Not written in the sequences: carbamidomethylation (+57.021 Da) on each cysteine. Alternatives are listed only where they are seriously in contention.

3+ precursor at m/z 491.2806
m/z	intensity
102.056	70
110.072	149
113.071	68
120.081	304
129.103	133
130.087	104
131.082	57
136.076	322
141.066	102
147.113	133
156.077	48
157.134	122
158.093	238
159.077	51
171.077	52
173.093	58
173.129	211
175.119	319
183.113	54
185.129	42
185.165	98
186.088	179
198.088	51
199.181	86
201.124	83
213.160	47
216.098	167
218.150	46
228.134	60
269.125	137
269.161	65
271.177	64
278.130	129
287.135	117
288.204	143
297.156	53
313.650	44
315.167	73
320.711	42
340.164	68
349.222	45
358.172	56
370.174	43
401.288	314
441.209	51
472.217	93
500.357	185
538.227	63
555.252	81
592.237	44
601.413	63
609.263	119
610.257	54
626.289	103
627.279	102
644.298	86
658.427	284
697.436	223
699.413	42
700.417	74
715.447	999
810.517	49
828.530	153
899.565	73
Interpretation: NATNATAIGGTVIIR
Chance of being right: 0.99
Molecular formula: C62H110N20O21; Calculated mass: 1470.8154 Da; Error: +3.1 ppm; Explained intensity: 69%; Backbone bonds with an ion: 11 of 14; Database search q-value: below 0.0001; Measured neutral mass: 1470.820 Da; Residues the ladder does not order: N1-A2, N4-A5, G10-T11
Labelled peaks:
175.119 → y1 +R
288.204 → y2 +I
401.288 → y3 +I
500.357 → y4 +V
658.427 → y6 +GT
715.447 → y7 +G
828.530 → y8 +I
899.565 → y9 +A
186.088 → b2 +NA
287.135 → b3 +T
472.217 → b5 +NA
644.298 → b7 +TA
271.177 → y2-NH3
320.711 → y6-H2O(2+)
697.436 → y7-H2O
349.222 → y7-H2O(2+)
810.517 → y8-H2O
269.125 → b3-H2O
555.252 → b6-H2O
626.289 → b7-H2O
627.279 → b7-NH3
158.093 → a2
131.082 → internal GT-CO
141.066 → internal GT-H2O
157.134 → internal AI-CO
159.077 → internal GT
173.093 → internal AT
173.129 → internal TV-CO
183.113 → internal TV-H2O
185.129 → internal AI
185.165 → internal VI-CO
198.088 → internal TN-H2O
201.124 → internal TV
213.160 → internal VI
216.098 → internal TN
228.134 → internal IGG
315.167 → internal GGTV
358.172 → internal ATNA

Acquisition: Protein cleavage by trypsin. Fragmentation used: HCD.